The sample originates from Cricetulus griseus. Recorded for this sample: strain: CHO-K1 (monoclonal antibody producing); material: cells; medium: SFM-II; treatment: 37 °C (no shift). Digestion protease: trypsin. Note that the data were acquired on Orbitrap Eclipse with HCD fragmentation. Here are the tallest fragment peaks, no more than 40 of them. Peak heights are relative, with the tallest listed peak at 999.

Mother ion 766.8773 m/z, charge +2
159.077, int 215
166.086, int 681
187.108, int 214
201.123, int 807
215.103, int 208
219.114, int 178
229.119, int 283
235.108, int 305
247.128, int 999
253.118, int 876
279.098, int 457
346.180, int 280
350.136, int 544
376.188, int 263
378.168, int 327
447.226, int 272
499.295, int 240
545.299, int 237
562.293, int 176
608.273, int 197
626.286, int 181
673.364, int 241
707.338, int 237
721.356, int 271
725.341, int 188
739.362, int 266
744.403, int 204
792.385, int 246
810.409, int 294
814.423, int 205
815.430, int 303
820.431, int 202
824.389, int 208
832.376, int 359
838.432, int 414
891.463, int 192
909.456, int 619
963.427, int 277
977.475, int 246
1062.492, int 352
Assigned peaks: 247.128 -> y2, 201.123 -> b2, 725.341 -> b6, 838.432 -> b7, 909.456 -> b8, 229.119 -> y2-H2O, 346.180 -> b3-H2O, 707.338 -> b6-H2O, 820.431 -> b7-H2O, 891.463 -> b8-H2O, 350.136 -> AYD internal, 376.188 -> DFL internal
Candidates:
1. VTYVDFLAYDVLD (0.90)
Modifications: none
Molecular formula: C73H105N13O23
Calculated mass: 1531.7446 Da
Error: -3.0 ppm
Share of listed intensity explained: 38%
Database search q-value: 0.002
Termini: one end was not made by the enzyme